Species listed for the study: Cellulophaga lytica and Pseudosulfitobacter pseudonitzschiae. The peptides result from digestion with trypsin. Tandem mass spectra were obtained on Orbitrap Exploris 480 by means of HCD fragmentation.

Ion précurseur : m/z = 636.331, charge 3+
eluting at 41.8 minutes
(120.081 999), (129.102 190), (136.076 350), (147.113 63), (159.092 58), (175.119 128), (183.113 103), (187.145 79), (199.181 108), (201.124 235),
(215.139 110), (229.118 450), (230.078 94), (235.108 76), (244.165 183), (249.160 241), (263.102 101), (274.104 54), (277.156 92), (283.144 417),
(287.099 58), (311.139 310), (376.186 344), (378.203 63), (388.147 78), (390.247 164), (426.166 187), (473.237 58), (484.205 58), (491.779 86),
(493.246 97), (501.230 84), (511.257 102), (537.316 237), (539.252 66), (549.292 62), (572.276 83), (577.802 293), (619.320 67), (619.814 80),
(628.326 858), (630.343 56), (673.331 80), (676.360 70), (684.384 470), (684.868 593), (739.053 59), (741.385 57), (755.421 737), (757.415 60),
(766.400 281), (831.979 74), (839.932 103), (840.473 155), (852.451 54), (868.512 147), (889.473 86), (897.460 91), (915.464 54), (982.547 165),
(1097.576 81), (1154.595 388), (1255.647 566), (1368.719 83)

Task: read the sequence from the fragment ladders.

Precursor at m/z 636.331 and 3+, hence neutral mass 1905.971 Da.

Stepping through the y ions from the C-terminus, beginning from water plus a proton (19.018):
y1 175.119: +156.101 = R
y3 390.247: +215.128 = possibly K + S (order not shown)
y4 537.316: +147.069 = F
y5 684.384: +147.068 = F
y6 755.421: +71.037 = A
y7 868.512: +113.091 = L/I
y8 982.547: +114.035 = N
y9 1097.576: +115.029 = D
y10 1154.595: +57.019 = G
y11 1255.647: +101.052 = T
y12 1368.719: +113.072 = L/I
MH+ exceeds the last y ion by 538.26, corresponding to a gap, not read here

b fragments, read from the N-terminus, starting with one proton (1.007):
b2 229.118: +228.111 = possibly D + L/I, or E + V, or M + P (order not shown)
b3 376.186: +147.068 = F
b4 539.252: +163.066 = Y

These singly charged ions give only part of the sequence: <gap 228.111>FYLTGDNLAFF<gap 215.128>R. Any L could be I.

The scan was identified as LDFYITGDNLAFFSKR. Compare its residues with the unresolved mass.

228.111 Da is LD, whose residues add up to 228.111.
215.128 Da is SK, whose residues add up to 215.127.
Total: 1905.962 Da calculated, 1905.971 Da from the precursor.

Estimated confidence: 0.99
Peak annotations:
120.081 imm. F
136.076 imm. Y
175.119 y1
187.145 IT-CO internal
201.124 a2
215.139 IT internal
229.118 b2
230.078 DN internal
235.108 FS internal
249.160 YI-CO internal
263.102 DF internal
274.104 TGD internal
277.156 YI internal
283.144 FY-CO internal
287.099 GDN internal
311.139 FY internal
376.186 b3
378.203 YIT internal
388.147 TGDN internal
390.247 y3
426.166 DFY internal
491.779 y8++
511.257 a4
537.316 y4
539.252 b4
549.292 y9++
577.802 y10++
619.320 y11-H2O++
619.814 y11-NH3++
628.326 y11++
676.360 y12-NH3++
684.384 y5
684.868 y12++
755.421 y6
766.400 y13++
839.932 y14++
868.512 y7
982.547 y8
1097.576 y9
1154.595 y10
1255.647 y11
1368.719 y12